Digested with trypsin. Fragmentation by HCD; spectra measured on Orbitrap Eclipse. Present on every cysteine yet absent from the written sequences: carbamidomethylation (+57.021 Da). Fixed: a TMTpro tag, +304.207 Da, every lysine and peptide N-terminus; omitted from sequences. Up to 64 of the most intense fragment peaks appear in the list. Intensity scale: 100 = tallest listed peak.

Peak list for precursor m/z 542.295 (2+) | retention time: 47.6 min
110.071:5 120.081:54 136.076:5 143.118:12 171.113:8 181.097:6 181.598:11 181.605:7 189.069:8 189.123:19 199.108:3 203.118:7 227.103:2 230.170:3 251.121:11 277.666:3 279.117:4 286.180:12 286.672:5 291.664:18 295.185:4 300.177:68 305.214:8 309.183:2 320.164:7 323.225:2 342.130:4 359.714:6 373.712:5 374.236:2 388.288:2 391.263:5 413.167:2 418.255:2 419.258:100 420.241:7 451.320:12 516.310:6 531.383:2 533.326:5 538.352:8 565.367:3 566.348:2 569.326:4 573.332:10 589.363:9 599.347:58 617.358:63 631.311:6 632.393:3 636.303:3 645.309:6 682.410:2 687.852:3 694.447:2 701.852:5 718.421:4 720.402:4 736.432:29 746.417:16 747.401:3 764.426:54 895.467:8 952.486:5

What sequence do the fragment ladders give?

The precursor m/z of 542.295 at charge 2+ translates to a neutral mass of 1082.575 Da.

b series, N-terminal residue first, counted from a proton (1.007):
b1 419.258: +418.251 = N with the terminal +304.21
b2 516.310: +97.052 = P
b3 617.358: +101.048 = T
b4 764.426: +147.068 = F
b5 895.467: +131.041 = M
b6 952.486: +57.019 = G
Remaining mass between the last b ion and MH+ - H2O: 113.09 = L/I

Assigned peptide NPTFMGL, theoretical mass 1082.576 Da. The steps do not tell L from I, so the letters chosen there are not shown by the ladders.

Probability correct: 0.99
Annotation: b1 = 419.258 | b3 = 617.358 | b3-18 = 599.347 | b4 = 764.426 | imm. F = 120.081 | a4 = 736.432 | y2 = 189.123 | b4-18 = 746.417 | int. FM-28 = 251.121 | a3 = 589.363 | y2-18 = 171.113 | tag ion = 305.214 | int. MG = 189.069 | b5 = 895.467 | y3 = 320.164 | int. PT-18 = 181.097 | b2 = 516.310 | a1 = 391.263 | b6 = 952.486 | int. FM = 279.117 | int. PT = 199.108 | b4-17 = 747.401